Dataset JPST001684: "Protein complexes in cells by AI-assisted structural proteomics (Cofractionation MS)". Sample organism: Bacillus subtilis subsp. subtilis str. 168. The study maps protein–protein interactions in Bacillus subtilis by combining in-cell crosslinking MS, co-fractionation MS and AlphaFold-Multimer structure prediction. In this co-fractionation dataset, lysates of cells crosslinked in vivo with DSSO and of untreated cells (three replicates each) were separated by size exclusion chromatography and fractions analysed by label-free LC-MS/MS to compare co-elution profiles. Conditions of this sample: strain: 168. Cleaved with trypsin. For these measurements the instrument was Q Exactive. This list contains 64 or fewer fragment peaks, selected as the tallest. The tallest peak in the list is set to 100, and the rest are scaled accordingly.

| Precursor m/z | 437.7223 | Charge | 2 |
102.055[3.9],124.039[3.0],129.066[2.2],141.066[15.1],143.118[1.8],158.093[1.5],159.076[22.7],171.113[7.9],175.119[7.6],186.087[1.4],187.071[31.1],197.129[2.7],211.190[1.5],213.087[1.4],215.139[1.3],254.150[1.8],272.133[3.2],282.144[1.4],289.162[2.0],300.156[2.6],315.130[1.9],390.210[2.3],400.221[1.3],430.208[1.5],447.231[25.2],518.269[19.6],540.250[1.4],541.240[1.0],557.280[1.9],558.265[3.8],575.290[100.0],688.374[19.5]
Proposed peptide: GEIGAGTNR [confident, 99%]
Modifications: none
Chemical formula: C34H59N13O14
Monoisotopic mass: 873.4304 Da
Precursor error: -0.5 ppm
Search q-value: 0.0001
Observed mass: 873.430 Da
Peaks accounted for: 175.119 (y1) | 289.162 (y2) | 390.210 (y3) | 447.231 (y4) | 518.269 (y5) | 575.290 (y6) | 688.374 (y7) | 187.071 (b2) | 300.156 (b3) | 158.093 (y1-NH3) | 272.133 (y2-NH3) | 430.208 (y4-NH3) | 557.280 (y6-H2O) | 558.265 (y6-NH3) | 282.144 (b3-H2O) | 159.076 (a2) | 129.066 (int. GA) | 143.118 (int. IG-CO) | 171.113 (int. IG) | 186.087 (int. GAG) | 102.055 (immonium E)